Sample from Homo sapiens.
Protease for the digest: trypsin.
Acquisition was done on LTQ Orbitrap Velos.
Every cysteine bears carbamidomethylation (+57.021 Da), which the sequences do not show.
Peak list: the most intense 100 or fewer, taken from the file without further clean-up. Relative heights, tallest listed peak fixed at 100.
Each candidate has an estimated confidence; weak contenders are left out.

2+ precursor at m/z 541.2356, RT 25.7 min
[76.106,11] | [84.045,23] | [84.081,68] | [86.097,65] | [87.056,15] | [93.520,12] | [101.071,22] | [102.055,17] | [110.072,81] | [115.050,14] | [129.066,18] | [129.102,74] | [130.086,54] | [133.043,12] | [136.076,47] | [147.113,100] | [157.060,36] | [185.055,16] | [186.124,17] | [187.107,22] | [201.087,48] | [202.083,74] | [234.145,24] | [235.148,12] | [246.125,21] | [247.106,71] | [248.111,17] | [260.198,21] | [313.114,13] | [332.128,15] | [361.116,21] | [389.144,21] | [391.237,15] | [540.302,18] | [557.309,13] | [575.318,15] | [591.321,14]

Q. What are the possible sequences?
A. SNECAEMLK
Confidence: 99%
Alternatives: none close

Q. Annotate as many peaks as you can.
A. 147.113 -> y1; 260.198 -> y2; 391.237 -> y3; 591.321 -> y5; 202.083 -> b2; 129.102 -> y1-18; 130.086 -> y1-17; 185.055 -> b2-17; 313.114 -> b3-18; 332.128 -> AEM internal; 84.045 -> E-18 immonium; 84.081 -> K-17 immonium; 86.097 -> L/I immonium; 87.056 -> N immonium; 102.055 -> E immonium; 133.043 -> C(cam) immonium